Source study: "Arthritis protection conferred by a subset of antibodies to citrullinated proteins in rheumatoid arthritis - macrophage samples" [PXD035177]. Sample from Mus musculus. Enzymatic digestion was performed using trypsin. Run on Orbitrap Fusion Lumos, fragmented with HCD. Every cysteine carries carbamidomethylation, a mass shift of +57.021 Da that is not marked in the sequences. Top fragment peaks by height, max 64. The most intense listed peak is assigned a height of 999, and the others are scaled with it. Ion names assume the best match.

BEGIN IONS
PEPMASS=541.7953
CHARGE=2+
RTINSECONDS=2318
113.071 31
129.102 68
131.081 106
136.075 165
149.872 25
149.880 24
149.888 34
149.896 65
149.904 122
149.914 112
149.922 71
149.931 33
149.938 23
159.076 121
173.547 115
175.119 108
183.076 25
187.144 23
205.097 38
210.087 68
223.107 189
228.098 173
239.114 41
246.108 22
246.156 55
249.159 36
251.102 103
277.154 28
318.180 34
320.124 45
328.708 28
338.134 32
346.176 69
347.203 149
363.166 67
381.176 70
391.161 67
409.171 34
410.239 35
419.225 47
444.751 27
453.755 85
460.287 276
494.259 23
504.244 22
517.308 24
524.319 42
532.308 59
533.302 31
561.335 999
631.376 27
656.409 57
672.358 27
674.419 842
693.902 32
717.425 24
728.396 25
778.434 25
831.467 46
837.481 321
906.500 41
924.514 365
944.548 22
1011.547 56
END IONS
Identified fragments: y1+ = 175.119; y2+ = 246.156; y3+ = 347.203; y4+ = 460.287; y5+ = 561.335; y6+ = 674.419; y7+ = 837.481; y8+ = 924.514; y9+ = 1011.547; b2+ = 159.076; b3+ = 246.108; b4+ = 409.171; y6-H2O+ = 656.409; y6-H2O++ = 328.708; y7-H2O++ = 410.239; y8-H2O+ = 906.500; y8-H2O++ = 453.755; b3-H2O+ = 228.098; b4-H2O+ = 391.161; b5-H2O+ = 504.244; a2+ = 131.081; a4+ = 381.176; int(SY-CO) = 223.107; int(YL-CO) = 249.159; int(SY) = 251.102; int(YL) = 277.154; int(SSY-H2O) = 320.124; int(SSY) = 338.134; imm Y = 136.075
Candidate: ASSYLTLTAR
How sure: very strong
PTMs: none | Formula: C47H79N13O16 | Matched intensity: 75% | Bonds covered: 9 of 9 | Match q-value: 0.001 | Observed mass: 1081.576 Da | Stretches of unproven order: none